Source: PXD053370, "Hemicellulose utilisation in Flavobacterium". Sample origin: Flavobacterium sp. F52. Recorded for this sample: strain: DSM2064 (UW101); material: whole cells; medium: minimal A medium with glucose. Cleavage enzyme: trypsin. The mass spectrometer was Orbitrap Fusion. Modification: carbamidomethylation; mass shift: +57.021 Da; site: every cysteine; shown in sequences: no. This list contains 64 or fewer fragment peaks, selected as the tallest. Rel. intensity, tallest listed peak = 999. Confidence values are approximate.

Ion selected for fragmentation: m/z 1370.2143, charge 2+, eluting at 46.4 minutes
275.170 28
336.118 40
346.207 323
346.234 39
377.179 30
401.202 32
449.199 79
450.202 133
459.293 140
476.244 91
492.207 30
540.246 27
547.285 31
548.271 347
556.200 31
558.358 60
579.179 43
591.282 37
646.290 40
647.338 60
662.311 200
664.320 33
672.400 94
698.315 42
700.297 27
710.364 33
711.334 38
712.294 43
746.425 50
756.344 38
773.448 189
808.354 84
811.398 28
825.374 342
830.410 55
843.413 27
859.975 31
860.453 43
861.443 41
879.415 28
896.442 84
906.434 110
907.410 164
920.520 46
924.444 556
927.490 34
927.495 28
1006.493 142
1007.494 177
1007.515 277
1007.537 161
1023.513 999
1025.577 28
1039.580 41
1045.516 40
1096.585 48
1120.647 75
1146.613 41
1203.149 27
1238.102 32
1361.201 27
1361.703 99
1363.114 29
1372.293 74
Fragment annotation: 275.17 -> y2 +QK | 346.21 -> y3 +A | 459.29 -> y4 +I | 558.36 -> y5 +V | 672.40 -> y6 +N | 773.45 -> y7 +T | 920.52 -> y8 +F | 1007.54 -> y9 +S | 1120.65 -> y10 +L | 1096.59 -> y19(2+) | 336.12 -> b3 +DYG | 449.20 -> b4 +L | 548.27 -> b5 +V | 662.31 -> b6 +N | 825.37 -> b7 +Y | 924.44 -> b8 +V | 1023.51 -> b9 +V | 808.35 -> b7-NH3 | 906.43 -> b8-H2O | 907.41 -> b8-NH3 | 1006.49 -> b9-NH3 | 896.44 -> a8 | 1361.20 -> parent-H2O(2+) | 1361.70 -> parent-NH3(2+) | 377.18 -> int(VNY) | 1007.49 -> b9-NH3+i
Ranked matches: {"DYGLVNYVVPQEELLSFTNVIAQK": "99%"}
Modified residues: none; Precursor mass error: -1.0 ppm; Share of listed intensity explained: 72%; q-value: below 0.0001